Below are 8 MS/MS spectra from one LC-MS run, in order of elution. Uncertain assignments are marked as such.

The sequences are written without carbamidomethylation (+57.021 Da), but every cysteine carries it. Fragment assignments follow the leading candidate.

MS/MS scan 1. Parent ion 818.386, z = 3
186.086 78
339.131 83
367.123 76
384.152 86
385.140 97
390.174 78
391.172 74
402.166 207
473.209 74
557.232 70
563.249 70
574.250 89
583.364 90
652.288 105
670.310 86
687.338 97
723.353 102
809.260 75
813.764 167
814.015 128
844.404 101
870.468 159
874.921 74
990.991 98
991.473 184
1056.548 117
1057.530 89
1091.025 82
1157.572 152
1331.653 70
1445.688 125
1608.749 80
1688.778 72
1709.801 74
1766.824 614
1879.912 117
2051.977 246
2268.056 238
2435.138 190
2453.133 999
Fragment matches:
  583.36 y5
  870.47 y8 +GTE
  1056.55 y10 +GE
  1157.57 y11 +T
  1331.65 y13 +SS
  1445.69 y15 +GG
  723.35 y15^2
  1608.75 y16 +Y
  1709.80 y17 +T
  1766.82 y18 +G
  1879.91 y19 +L
  990.99 y20^2 +T
  2051.98 y21 +A
  1091.03 y22^2 +E
  2268.06 y23 +S
  186.09 b2 +AN
  402.17 b4 +SE
  574.25 b6 +AT
  687.34 b7 +L
  874.92 y18-H2O^2
  384.15 b4-H2O
  385.14 b4-NH3
  670.31 b7-NH3
Candidates:
#1 ANSEATLGTYGGSSTGEGTESLHVK - very high

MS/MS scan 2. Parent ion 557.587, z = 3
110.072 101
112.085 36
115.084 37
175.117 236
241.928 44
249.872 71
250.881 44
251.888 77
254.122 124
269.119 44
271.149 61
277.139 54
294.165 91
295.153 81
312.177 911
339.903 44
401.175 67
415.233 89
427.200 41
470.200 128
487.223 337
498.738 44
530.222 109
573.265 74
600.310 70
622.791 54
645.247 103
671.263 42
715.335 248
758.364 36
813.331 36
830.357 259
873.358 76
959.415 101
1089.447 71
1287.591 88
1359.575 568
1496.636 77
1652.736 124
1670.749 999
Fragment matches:
  175.12 y1 +R
  312.18 y2 +H
  427.20 y3 +D
  271.15 b2 +NR
  487.22 b4 +TD
  600.31 b5 +I
  715.34 b6 +D
  830.36 b7 +D
  959.42 b8 +E
  622.79 b10^2 +ER
  1359.58 b11 +D
  1496.64 b12 +H
  294.17 y2-H2O
  295.15 y2-NH3
  254.12 b2-NH3
  470.20 b4-NH3
  813.33 b7-NH3
  1670.75 parent
  401.18 ERD internal
  530.22 DEER internal
  110.07 imm(H)
Candidates:
#1 NRTDIDDEERDHR - very high

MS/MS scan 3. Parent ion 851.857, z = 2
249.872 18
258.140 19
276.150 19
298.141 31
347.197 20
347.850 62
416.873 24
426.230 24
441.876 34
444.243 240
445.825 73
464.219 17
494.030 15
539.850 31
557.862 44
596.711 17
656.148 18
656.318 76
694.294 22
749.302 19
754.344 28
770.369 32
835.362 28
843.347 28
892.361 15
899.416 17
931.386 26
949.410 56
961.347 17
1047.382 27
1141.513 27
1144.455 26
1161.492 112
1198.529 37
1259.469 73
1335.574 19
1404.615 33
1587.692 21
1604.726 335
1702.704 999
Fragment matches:
  276.15 y2 +EK
  347.20 y3 +A
  444.24 y4 +P
  656.32 y6 +PD
  770.37 y7 +N
  899.42 y8 +E
  1141.51 y10 +NQ
  1198.53 y11 +G
  1335.57 y12 +H
  1047.38 b9
  1144.46 b10 +P
  1259.47 b11 +D
  258.14 y2-H2O
  426.23 y4-H2O
  1404.62 y13-H3PO4
  464.22 b5-H3PO4
  835.36 b8-H3PO4
  949.41 b9-H3PO4
  1161.49 b11-H3PO4
  843.35 parent-NH3^2
  1702.70 parent
  298.14 PAE internal
Candidates:
#1 TVS[+79.9663]HGNQENPDPAEK - moderate
#2 T[+79.9663]VSHGNQENPDPAEK - very low

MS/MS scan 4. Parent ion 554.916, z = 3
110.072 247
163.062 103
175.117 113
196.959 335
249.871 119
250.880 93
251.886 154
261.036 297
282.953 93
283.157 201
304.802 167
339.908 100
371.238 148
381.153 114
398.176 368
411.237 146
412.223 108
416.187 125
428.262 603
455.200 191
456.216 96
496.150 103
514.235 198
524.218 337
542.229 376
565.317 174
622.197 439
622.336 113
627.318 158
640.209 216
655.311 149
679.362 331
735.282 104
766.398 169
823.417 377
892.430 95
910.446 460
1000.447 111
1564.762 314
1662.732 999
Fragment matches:
  175.12 y1 +R
  371.24 y3 +PV
  428.26 y4 +G
  565.32 y5 +H
  622.34 y6 +G
  679.36 y7 +G
  766.40 y8 +S
  823.42 y9 +G
  910.45 y10 +S
  496.15 b4
  640.21 b6 +GS
  411.24 y4-NH3
  892.43 y10-H2O
  283.16 b3-H3PO4
  398.18 b4-H3PO4
  455.20 b5-H3PO4
  542.23 b6-H3PO4
  622.20 b6-H2O
  655.31 b7-H3PO4
  735.28 b7-H2O
  1000.45 b12-H3PO4
  1662.73 parent
  110.07 imm(H)
Candidates:
#1 RGS[+79.9663]DGSISGSGGHGPVR - very high

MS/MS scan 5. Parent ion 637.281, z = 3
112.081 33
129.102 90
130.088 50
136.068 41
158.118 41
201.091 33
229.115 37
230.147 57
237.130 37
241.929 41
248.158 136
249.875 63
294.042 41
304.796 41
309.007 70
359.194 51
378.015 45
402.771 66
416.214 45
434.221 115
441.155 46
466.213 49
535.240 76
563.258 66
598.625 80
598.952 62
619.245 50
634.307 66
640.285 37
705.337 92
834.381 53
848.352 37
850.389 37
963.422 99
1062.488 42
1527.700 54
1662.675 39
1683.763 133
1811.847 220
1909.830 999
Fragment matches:
  248.16 y2 +TK
  434.22 y4 +GE
  563.26 y5 +E
  634.31 y6 +A
  705.34 y7 +A
  834.38 y8 +E
  963.42 y9 +E
  1062.49 y10 +V
  1527.70 y14
  848.35 b7
  1662.68 b15
  129.10 y1-H2O
  130.09 y1-NH3
  230.15 y2-H2O
  359.19 y3-H2O
  416.21 y4-H2O
  1683.76 y16-H3PO4
  1909.83 parent
  466.21 HRGD internal
Candidates:
#1 KS[+79.9663]SHRGDVEEAAEGETK - low
#2 KSS[+79.9663]HRGDVEEAAEGETK - low

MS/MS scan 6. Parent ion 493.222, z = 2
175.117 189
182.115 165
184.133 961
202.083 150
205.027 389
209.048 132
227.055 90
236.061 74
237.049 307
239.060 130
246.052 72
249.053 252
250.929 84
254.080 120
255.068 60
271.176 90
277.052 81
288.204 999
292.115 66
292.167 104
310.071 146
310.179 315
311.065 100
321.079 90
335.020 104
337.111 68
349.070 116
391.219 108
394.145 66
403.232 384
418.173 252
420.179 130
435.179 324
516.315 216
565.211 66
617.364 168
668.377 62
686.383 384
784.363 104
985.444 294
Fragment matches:
  175.12 y1 +R
  288.20 y2 +L
  403.23 y3 +D
  516.32 y4 +I
  617.36 y5 +T
  784.36 y6 +S[+79.9663]
  202.08 b2 +SN
  271.18 y2-NH3
  686.38 y6-H3PO4
  985.44 parent
Candidates:
#1 SNS[+79.9663]TIDLR - very high

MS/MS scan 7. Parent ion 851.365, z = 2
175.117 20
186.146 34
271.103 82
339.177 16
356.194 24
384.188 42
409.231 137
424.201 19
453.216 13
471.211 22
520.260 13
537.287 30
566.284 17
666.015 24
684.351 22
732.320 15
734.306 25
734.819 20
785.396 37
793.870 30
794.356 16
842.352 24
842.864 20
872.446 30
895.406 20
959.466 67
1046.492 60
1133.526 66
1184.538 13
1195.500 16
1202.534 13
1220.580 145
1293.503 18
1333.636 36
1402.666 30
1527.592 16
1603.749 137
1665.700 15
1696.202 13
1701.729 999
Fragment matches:
  175.12 y1 +R
  409.23 y3 +PH
  537.29 y4 +Q
  684.35 y5 +F
  785.40 y6 +T
  872.45 y7 +S
  959.47 y8 +S
  1046.49 y9 +S
  1133.53 y10 +S
  1220.58 y11 +S
  1333.64 y12 +L
  1293.50 b12
  1527.59 b14 +PH
  520.26 y4-NH3
  1202.53 y11-H2O
  1402.67 y13-H3PO4
  271.10 b3-H3PO4
  384.19 b4-H3PO4
  471.21 b5-H3PO4
  732.32 b8-H3PO4
  1195.50 b12-H3PO4
  842.35 parent-H2O^2
  842.86 parent-NH3^2
Candidates:
#1 SNS[+79.9663]LSSSSSTFQPHR - low
#2 S[+79.9663]NSLSSSSSTFQPHR - low

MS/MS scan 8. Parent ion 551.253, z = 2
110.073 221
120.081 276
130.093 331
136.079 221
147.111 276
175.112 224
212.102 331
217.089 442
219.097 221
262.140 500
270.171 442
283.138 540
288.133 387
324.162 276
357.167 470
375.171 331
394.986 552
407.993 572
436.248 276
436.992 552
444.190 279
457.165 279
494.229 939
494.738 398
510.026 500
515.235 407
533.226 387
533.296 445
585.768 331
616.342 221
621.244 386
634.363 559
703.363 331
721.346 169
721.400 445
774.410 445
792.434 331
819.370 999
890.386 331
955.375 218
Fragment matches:
  147.11 y1 +K
  819.37 y7
  890.39 y8 +A
  494.23 y9^2 +P
  212.10 b3 +GGP
  283.14 b4 +A
  955.38 b10
  634.36 y6-H3PO4
  721.40 y7-H3PO4
  792.43 y8-H3PO4
  120.08 imm(F)
Candidates:
#1 GGPASSS[+79.9663]FAIK - very low
#2 GGPASS[+79.9663]SFAIK - very low
#3 GGPAS[+79.9663]SSFAIK - very low

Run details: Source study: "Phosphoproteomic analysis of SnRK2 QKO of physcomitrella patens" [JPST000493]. The study looks for phosphoproteins that act downstream of SnRK2 protein kinases in abscisic acid (ABA) signalling in the moss Physcomitrella patens. Phosphoproteomes of a SnRK2 quadruple knockout mutant were measured by label-free LC-MS/MS, presumably alongside wild type. The sample: organism: Physcomitrella patens. The enzyme used for digestion was trypsin. The data come from TripleTOF 5600.